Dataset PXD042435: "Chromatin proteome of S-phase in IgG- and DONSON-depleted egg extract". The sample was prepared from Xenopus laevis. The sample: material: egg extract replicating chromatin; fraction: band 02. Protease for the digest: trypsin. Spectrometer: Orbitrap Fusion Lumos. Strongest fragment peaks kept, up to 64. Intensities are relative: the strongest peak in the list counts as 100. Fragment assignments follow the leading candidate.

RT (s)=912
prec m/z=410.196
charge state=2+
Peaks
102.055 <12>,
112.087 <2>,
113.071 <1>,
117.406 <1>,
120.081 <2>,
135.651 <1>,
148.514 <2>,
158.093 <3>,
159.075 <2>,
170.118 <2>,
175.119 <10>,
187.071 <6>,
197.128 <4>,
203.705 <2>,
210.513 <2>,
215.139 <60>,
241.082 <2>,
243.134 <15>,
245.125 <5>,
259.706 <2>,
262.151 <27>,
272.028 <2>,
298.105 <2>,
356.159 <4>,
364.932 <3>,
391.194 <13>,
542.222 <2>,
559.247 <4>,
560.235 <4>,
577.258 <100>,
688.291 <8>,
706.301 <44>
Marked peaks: immonium E 102.055 | immonium R-NH3 112.087 | y1-NH3 158.093 | internal EG-CO 159.075 | y1 175.119 | internal EG 187.071 | a2 215.139 | b2 243.134 | y2-NH3 245.125 | y2 262.151 | y3 391.194 | y5-H2O 559.247 | y5-NH3 560.235 | y5 577.258 | y6-H2O 688.291 | y6 706.301
Match: LEEGESR [almost certain]
Backbone bonds with an ion: 5 of 6 | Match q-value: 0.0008 | Stretches of unproven order: E3-G4